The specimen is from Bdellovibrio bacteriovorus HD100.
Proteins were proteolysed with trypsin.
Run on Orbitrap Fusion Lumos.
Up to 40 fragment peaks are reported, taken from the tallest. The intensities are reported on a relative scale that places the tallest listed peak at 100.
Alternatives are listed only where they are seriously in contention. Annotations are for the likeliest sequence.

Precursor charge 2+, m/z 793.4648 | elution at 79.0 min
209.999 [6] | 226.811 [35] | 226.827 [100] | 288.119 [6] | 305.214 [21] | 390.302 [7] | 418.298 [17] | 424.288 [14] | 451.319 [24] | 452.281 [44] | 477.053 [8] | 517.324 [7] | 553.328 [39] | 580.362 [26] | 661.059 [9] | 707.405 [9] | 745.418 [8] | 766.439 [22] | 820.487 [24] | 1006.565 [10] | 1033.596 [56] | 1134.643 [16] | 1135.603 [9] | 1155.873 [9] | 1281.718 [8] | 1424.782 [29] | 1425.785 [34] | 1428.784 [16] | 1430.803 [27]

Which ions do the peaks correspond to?
y1 451.319; y2 580.362; y3 766.439; y6 1033.596; y7 1134.643; b1 452.281; b2 553.328; b4 707.405; b5 820.487; b6 1006.565; b7 1135.603; a1 424.288; whole tag 305.214

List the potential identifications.
(+304.21)-FTPGLWEK(+304.21) (almost certain, 99%)

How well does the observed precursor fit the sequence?
theoretical_mz=793.4653; error=-0.7 ppm.

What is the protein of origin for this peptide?
Uncharacterized protein (Bd0498, Q6MQH0), residues 482 to 489.